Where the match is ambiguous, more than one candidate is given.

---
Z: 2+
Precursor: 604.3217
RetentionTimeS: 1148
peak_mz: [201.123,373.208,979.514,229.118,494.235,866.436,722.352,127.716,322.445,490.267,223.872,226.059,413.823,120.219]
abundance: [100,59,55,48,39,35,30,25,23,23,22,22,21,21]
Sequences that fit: {"DLLNEHLPEK": "90%"}
Molecular formula: C53H86N14O18
Calculated monoisotopic mass: 1206.6245 Da
Mass error: +3.6 ppm
Matched intensity: 74%
From protein: Trimethylamine methyltransferase (CPZ25_014175, A0A2A5TIU4)
Taxon: Eubacterium maltosivorans
Measured neutral mass: 1206.629 Da
Residues whose order the peaks leave open: D1-L2, N4-H6, P8-K10
Ion assignments:
201.12	a2
229.12	b2
373.21	y3
490.27	y8^2
494.24	LNEH internal
722.35	b6
866.44	y7
979.51	y8

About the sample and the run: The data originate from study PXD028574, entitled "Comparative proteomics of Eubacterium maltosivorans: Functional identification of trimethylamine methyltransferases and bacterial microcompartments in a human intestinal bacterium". Organism of origin: Eubacterium maltosivorans. Experimental condition: material: cells; medium: basal medium with 2.5 g/L peptone and 2.5 g/L yeast extract; treatment: carnitine; dose: 20 mM; time: late exponential phase. Proteolytic enzyme: trypsin. Fragment spectra were generated by HCD and measured on Orbitrap Exploris 480.